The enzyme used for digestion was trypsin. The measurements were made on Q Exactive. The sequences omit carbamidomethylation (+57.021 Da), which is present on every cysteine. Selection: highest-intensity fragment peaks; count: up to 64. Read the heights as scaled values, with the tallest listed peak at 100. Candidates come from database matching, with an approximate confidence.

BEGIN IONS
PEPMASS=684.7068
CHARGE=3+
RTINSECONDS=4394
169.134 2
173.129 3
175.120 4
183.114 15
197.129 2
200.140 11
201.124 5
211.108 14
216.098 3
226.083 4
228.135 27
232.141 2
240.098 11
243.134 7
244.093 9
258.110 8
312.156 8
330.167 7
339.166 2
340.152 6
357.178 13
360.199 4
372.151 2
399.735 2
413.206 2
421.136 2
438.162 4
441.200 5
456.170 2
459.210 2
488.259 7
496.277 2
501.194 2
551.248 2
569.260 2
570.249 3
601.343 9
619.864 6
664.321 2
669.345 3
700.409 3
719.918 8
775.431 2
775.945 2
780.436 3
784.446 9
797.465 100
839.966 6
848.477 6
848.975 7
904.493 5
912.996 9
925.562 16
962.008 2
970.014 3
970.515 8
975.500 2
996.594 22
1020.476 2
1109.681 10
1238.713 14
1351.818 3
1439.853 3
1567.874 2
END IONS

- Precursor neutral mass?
  2051.099 Da, found by subtracting 1.00728 from the m/z and multiplying the difference by 3.

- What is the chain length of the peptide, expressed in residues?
  Its length is 18 residues.

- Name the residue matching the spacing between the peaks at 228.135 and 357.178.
  They sit 129.043 apart, and that matches glutamate (E) (residue mass 129.043).

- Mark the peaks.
  175.12	y(1)
232.14	y(2)
360.20	y(3)
488.26	y(4)
601.34	y(5)
700.41	y(6)
797.47	y(7)
925.56	y(8)
996.59	y(9)
1109.68	y(10)
1238.71	y(11)
619.86	y(11)++
1351.82	y(12)
719.92	y(13)++
1567.87	y(14)
784.45	y(14)++
848.48	y(15)++
913.00	y(16)++
970.01	y(17)++
228.14	b(2)
357.18	b(3)
780.44	y(7)-NH3
775.43	y(14)-H2O++
839.97	y(15)-NH3++
904.49	y(16)-NH3++
211.11	b(2)-NH3
339.17	b(3)-H2O
340.15	b(3)-NH3
200.14	a(2)
169.13	PV-CO internal
173.13	SI-CO internal
183.11	SI-H2O internal
197.13	PV internal
201.12	SI internal
216.10	NE-CO internal
226.08	NE-H2O internal
240.10	EQ-H2O internal
243.13	IE internal
244.09	NE internal
258.11	EQ internal
312.16	ESI-H2O internal
330.17	ESI internal
372.15	NEQ internal
459.21	ESIE internal
501.19	NEQE internal
848.98	y(15)++ 13C

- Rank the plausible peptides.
  LNEQESIELAKPVLQQGR [confident, 99%]

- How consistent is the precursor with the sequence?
  The mass error is -1.2 ppm, as the calculated m/z is 684.7076.

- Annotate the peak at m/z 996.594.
  m/z 996.594 is y(9): the last 9 residues (AKPVLQQGR), charge 1+.

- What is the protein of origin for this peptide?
  Clathrin heavy chain (CHC, B8C8U9, Thalassiosira pseudonana), residues 427 to 444 (other genes whose proteins hold it: 2).